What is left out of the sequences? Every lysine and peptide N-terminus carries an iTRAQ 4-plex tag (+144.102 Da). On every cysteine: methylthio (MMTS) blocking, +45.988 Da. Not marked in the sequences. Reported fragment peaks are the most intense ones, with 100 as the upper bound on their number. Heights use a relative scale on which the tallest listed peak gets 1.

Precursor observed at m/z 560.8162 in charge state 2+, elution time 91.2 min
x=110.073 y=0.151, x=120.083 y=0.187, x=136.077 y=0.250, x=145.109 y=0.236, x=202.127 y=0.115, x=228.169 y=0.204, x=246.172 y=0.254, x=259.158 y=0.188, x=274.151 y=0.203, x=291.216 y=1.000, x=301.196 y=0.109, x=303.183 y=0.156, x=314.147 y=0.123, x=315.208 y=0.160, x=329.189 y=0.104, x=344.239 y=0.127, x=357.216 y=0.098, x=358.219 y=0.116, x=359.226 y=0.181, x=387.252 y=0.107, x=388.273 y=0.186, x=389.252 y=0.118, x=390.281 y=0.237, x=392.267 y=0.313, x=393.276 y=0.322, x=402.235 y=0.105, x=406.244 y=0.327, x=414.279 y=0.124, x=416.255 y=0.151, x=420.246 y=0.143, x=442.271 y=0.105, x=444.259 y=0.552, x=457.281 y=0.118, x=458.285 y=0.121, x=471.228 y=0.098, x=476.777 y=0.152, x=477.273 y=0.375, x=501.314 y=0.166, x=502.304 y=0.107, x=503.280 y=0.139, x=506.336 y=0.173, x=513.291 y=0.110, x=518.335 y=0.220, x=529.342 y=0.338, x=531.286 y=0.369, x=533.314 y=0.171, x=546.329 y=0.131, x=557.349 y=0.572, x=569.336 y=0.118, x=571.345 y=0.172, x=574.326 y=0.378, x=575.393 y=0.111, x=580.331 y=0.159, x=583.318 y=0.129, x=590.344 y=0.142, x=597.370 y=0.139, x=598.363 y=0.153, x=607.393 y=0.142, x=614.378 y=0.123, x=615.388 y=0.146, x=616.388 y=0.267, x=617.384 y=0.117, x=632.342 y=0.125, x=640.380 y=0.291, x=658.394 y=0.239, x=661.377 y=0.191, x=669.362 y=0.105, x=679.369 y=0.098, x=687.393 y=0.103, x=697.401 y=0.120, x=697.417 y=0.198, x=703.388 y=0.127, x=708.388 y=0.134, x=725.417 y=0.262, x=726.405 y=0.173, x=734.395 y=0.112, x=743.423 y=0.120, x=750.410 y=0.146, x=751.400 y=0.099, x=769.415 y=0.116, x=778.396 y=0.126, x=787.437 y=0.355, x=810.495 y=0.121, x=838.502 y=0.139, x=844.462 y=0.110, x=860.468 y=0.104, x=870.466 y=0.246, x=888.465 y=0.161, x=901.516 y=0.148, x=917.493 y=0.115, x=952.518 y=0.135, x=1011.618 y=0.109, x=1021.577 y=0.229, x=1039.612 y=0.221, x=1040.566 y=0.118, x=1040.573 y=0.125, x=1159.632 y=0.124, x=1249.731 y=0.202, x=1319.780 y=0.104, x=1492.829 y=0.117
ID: ELGITETLT
Conf.: near certain
Alternatives: none close
Mods: only the fixed ones; Molecular formula: C46[13C]3H85N10[15N]O18; Theoretical neutral mass: 1119.6145 Da; Mass error: +3.0 ppm; Bonds covered: 7 of 8; From protein: Nucleotide-binding protein Lferr_2629 (Lferr_2629, B5EQC6); Location: 291-299; Observed mass: 1119.618 Da; Order not fixed by the main ion series: L8-T9
Peak annotations:
734.395 → y(7)
274.151 → b(1)
444.259 → b(3)
557.349 → b(4)
658.394 → b(5)
787.437 → b(6)
888.465 → b(7)
640.380 → b(5)-H2O
769.415 → b(6)-H2O
870.466 → b(7)-H2O
416.255 → a(3)
145.109 → cleaved tag

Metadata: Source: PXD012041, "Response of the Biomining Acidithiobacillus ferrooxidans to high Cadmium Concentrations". Species of origin: Acidithiobacillus ferrooxidans ATCC 53993. The sample: strain: ATCC 53993; material: cells; itraq mix: control (114), adapted to 100 mM CdSO4 (115), 60 min shock in 75 mM CdSO4 (116). Digestion was done with trypsin. Which instrument? TripleTOF 5600.